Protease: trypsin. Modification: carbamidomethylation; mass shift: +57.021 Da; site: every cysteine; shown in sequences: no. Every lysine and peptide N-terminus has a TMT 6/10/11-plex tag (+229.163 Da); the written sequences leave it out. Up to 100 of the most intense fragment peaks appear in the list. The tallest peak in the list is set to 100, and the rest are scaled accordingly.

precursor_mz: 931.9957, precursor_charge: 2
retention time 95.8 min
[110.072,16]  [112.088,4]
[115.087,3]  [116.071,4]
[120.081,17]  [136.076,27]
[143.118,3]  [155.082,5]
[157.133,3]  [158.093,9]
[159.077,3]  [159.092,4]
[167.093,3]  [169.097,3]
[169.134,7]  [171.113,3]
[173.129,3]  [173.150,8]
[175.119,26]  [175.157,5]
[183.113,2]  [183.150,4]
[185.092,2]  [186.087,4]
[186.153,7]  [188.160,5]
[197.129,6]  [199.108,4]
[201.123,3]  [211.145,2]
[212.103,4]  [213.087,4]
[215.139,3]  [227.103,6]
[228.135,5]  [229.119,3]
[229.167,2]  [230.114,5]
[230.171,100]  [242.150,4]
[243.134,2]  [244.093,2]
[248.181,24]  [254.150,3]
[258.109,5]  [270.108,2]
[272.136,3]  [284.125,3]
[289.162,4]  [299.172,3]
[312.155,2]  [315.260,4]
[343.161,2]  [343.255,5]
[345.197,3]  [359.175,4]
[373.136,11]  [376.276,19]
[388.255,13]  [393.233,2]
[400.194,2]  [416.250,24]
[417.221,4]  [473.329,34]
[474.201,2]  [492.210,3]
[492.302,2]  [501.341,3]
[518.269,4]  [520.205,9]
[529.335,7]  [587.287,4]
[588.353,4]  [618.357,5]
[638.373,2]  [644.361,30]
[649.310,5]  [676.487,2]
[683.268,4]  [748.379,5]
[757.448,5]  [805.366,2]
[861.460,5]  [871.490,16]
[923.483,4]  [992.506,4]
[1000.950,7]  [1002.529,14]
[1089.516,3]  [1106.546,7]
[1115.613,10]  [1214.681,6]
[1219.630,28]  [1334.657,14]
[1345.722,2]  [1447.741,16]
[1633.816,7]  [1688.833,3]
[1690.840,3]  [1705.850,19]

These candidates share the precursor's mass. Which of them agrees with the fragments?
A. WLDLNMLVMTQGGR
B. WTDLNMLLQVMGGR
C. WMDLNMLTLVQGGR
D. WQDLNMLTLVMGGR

WLDLNMLVMTQGGR, option A.

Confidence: 0.99
Fragment ions:
  230.17 cleaved tag
  644.36 b3
  1219.63 y11
  175.12 y1
  416.25 b1
  871.49 b5
  1447.74 y13
  1002.53 b6
  1334.66 y12
  388.26 a1
  1115.61 b7
  158.09 y1-NH3
  529.34 b2
  1106.55 y10
  1214.68 b8
  757.45 b4
  748.38 y7
  861.46 y8
  649.31 y6
  417.22 y4
  992.51 y9
  112.09 imm(R-NH3)
  359.18 internal LNM
  518.27 y5
  159.09 imm(W)
  923.48 prec-NH3²⁺
  289.16 y3
  501.34 a2
  272.14 y3-NH3
  1089.52 y10-NH3
  343.16 internal DLN
  400.19 y4-NH3
  474.20 internal DLNM
  1345.72 b9